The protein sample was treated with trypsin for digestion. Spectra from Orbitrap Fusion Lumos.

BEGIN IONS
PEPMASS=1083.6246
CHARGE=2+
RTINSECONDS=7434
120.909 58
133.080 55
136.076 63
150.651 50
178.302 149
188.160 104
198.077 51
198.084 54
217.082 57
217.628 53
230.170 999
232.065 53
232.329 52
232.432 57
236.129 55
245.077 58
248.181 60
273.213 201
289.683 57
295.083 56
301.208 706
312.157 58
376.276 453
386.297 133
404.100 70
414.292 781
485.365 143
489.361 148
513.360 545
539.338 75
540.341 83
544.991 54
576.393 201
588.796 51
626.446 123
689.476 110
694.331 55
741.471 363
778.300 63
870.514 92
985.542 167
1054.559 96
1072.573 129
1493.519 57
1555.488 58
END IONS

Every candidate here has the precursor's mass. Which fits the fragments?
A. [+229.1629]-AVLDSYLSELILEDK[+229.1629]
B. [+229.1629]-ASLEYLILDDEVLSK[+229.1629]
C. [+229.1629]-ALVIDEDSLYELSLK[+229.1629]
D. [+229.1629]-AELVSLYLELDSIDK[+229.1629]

C; [+229.1629]-ALVIDEDSLYELSLK[+229.1629].

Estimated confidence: confident
Fragment assignments: {"y(1)": 376.276, "y(2)": 489.361, "y(3)": 576.393, "y(4)": 689.476, "b(1)": 301.208, "b(2)": 414.292, "b(3)": 513.360, "b(4)": 626.446, "b(5)": 741.471, "b(6)": 870.514, "b(7)": 985.542, "b(8)": 1072.573, "b(8)-H2O": 1054.559, "a(1)": 273.213, "a(2)": 386.297, "a(3)": 485.365, "int(DE-CO)": 217.082, "int(DE)": 245.077, "immonium Y": 136.076, "whole tag": 230.170}